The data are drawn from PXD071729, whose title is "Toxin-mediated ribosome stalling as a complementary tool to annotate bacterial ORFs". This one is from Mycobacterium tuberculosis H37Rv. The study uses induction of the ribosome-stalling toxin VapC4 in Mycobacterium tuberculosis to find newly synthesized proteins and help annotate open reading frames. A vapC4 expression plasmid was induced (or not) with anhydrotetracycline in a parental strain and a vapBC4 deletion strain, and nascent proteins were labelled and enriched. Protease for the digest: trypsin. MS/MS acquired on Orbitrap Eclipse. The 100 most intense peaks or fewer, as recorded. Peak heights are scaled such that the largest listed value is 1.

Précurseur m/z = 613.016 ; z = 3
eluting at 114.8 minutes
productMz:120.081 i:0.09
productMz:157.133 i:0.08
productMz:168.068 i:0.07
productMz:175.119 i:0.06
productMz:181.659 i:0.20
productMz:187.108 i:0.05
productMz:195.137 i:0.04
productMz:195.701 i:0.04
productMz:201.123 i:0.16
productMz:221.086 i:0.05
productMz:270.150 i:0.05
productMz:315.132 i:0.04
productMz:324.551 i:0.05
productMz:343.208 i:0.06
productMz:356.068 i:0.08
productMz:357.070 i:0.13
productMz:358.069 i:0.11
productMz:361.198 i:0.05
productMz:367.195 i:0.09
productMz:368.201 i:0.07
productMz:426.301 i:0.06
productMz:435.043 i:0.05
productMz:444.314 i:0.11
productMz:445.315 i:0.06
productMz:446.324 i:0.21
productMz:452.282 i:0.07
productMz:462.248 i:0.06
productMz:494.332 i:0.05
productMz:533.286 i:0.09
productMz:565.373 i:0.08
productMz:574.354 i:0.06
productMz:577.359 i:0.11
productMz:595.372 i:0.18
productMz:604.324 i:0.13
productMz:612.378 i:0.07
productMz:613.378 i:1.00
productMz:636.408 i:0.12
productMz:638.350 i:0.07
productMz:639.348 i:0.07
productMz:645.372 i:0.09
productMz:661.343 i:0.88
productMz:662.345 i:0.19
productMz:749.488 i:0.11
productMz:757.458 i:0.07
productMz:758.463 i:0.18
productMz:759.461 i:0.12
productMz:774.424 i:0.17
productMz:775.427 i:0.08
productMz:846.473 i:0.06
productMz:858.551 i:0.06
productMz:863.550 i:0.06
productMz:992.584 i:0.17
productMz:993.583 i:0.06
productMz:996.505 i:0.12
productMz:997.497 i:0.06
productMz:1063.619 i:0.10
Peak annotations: 175.119 y1+ | 361.198 y2+ | 462.248 y3+ | 533.286 y4+ | 604.324 y5+ | 661.343 y6+ | 774.424 y7+ | 452.282 b5+ | 565.373 b6+ | 636.408 b7+ | 749.488 b8+ | 863.550 b10+ | 992.584 b11+ | 1063.619 b12+ | 315.132 int(GGEA) | 494.332 int(PLAVL) | 662.345 y6+ M+1 | 775.427 y7+ M+1 | 993.583 b11+ M+1
Proposed sequence: APLAVLALGGEALGAATWR
Estimated probability: 0.99
PTMs: none; Protein: Peptide synthetase MbtF (Peptide synthase) (mbtF, O05819); Position in protein: 717-735; Taxon: Mycobacterium tuberculosis; Order taken from the database: A1-V5